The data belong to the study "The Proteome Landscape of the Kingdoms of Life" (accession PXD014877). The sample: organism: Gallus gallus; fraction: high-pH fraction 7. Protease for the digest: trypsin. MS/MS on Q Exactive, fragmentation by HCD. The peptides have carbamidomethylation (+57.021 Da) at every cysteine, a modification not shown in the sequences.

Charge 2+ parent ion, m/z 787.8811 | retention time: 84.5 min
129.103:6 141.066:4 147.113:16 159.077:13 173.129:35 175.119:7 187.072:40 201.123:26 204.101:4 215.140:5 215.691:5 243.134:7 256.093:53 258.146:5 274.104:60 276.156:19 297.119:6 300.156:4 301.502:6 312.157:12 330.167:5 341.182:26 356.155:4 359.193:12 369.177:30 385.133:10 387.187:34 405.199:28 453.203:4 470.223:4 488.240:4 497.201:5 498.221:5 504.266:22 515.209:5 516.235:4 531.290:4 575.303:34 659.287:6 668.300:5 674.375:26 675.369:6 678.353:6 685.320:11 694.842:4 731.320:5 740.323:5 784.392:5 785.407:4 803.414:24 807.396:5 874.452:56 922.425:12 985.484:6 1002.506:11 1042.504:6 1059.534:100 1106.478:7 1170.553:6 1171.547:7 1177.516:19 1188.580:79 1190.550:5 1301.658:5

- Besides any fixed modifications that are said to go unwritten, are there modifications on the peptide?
  The answer is no.

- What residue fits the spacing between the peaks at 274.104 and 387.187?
  The interval measures 113.083 and matches leucine or isoleucine (L/I), residue mass 113.084.

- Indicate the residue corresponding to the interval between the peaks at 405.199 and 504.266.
  Delta = 99.067; match: valine (V) (residue mass 99.068).

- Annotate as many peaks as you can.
  y1-H2O = 129.103, y1 = 147.113, a2 = 159.077, SI-CO internal = 173.129, b2 = 187.072, SI internal = 201.123, IE-CO internal = 215.140, IE internal = 243.134, b3-H2O = 256.093, y2-H2O = 258.146, b3 = 274.104, y2 = 276.156, IEG internal = 300.156, ESI-H2O internal = 312.157, ESI internal = 330.167, a4 = 359.193, b4-H2O = 369.177, b4 = 387.187, y3 = 405.199, b5-H2O = 498.221, y4 = 504.266, b5 = 516.235, y5 = 575.303, y6 = 674.375, y13++ = 694.842, y7-H2O = 785.407, y7 = 803.414, y8 = 874.452, y9-NH3 = 985.484, y9 = 1002.506, y10-NH3 = 1042.504, y10 = 1059.534, b12 = 1170.553, y11-NH3 = 1171.547, y11 = 1188.580, y12 = 1301.658

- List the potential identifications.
  1) GESIEGQAEVAVEEK (confidence 0.99)

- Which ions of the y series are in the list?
  y1, y2, y3, y4, y5, y6, y7, y8, y9, y10, y11, y12 and y13.

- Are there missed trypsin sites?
  No.